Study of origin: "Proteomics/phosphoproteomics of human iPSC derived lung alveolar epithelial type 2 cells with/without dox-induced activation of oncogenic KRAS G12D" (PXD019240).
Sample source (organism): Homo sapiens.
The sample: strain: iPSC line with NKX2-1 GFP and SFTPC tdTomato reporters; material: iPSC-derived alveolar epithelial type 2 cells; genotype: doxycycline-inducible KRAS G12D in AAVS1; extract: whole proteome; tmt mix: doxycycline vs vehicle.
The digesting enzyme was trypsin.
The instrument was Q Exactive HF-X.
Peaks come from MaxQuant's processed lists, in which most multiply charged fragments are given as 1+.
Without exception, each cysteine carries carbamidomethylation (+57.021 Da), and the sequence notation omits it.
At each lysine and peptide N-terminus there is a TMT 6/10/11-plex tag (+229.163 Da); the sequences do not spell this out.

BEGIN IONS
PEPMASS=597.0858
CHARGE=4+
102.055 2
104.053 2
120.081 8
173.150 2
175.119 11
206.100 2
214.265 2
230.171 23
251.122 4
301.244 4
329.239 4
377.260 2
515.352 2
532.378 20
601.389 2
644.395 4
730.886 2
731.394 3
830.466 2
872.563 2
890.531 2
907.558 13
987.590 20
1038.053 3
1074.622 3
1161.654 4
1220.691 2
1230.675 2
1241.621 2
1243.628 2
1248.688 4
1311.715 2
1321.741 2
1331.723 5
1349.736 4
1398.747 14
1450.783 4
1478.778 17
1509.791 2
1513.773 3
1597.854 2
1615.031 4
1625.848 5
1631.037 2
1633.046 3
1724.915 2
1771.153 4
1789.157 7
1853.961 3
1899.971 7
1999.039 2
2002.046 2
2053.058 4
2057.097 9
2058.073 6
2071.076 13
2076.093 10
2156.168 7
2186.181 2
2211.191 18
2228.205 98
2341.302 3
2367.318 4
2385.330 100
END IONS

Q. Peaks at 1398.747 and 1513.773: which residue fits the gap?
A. It works out to 115.026, which fits aspartate (D) (residue mass 115.027).

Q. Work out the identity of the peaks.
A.
2385.33 → p
230.17 → tag ion
987.59 → b5
532.38 → y2
1478.78 → b10
1398.75 → y10
907.56 → y5
175.12 → y1
2057.10 → y14
120.08 → immonium F
1625.85 → b11
1331.72 → b9-H2O
644.40 → y3-NH3
1248.69 → b8
1450.78 → a10
329.24 → b1
1349.74 → b9
1161.65 → b7
301.24 → a1
1853.96 → b13
1074.62 → b6
731.39 → b10-H2O²⁺ iso1
1513.77 → y11
872.56 → b4
102.06 → immonium E
1311.72 → y9
1321.74 → a9
515.35 → y2-NH3
1724.92 → b12
1230.68 → b8-H2O
1220.69 → a8
890.53 → y5-NH3
1597.85 → a11
730.89 → b10-H2O²⁺

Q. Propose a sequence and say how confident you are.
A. VGKEDSSSTEFVEKR
Assignment confidence: secure, 99%
Close rivals: n/a

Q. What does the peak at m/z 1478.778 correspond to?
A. The peak at m/z 1478.778 is b10: the first 10 residues (VGKEDSSSTE), charge 1+.

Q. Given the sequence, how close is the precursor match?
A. m/z (calc) = 597.0862; error = -0.6 ppm.